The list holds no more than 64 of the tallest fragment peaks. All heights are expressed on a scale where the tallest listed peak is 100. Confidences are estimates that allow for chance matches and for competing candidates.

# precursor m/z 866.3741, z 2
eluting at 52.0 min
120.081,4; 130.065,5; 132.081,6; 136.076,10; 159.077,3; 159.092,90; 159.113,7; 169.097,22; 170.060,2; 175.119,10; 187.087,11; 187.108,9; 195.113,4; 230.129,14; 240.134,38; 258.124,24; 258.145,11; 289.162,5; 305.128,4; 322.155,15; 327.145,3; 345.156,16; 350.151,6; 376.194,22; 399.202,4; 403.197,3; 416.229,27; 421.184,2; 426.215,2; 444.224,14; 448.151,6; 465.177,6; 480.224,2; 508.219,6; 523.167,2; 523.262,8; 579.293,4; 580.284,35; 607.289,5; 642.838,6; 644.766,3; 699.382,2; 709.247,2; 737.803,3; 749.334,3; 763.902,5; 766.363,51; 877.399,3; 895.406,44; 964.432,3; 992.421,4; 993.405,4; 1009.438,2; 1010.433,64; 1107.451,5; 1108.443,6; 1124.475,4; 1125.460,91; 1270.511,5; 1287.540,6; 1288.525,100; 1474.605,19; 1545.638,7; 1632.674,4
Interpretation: VSAWYDN[+0.9840]EWGFSNR, confident
Molecular formula: C79H102N20O25
Calculated mass: 1730.7325 Da
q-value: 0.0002
Observed mass: 1730.734 Da
Residues whose order the peaks leave open: none
Peak annotations: F immonium (120.081), Y immonium (136.076), int. SA (159.077), W immonium (159.092), a2+ (159.113), b2-H2O+ (169.097), y1+ (175.119), b2+ (187.108), int. AW-CO (230.129), b3-H2O+ (240.134), int. AW (258.124), b3+ (258.145), y2+ (289.162), int. WY-CO (322.155), int. SAW-H2O (327.145), int. SAW (345.156), int. WY (350.151), y3+ (376.194), a4+ (416.229), b4-H2O+ (426.215), b4+ (444.224), int. WYD (465.177), int. SAWY (508.219), int. YDN[+0.9840]E (523.167), y4+ (523.262), a5+ (579.293), y5+ (580.284), b5+ (607.289), y10++ (644.766), y11++ (737.803), y6-NH3+ (749.334), y6+ (766.363), y7-H2O+ (877.399), y7+ (895.406), y8-H2O+ (992.421), y8-NH3+ (993.405), y8+ (1010.433), y9-H2O+ (1107.451), y9-NH3+ (1108.443), y9+ (1125.460), y10-H2O+ (1270.511), y10+ (1288.525), y11+ (1474.605), y12+ (1545.638), y13+ (1632.674)

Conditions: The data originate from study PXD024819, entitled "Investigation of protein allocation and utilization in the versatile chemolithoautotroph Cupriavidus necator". Origin (species): Cupriavidus necator H16. Recorded for this sample: strain: H16 (DSM 428); genome: GCA_000009285.2; material: whole cells; setting: chemostat steady state; medium: minimal medium, ammonium limitation (fructose carbon source); dilution rate: 0.20 per hour. The digesting enzyme was trypsin. Which instrument and fragmentation? Q Exactive HF and HCD.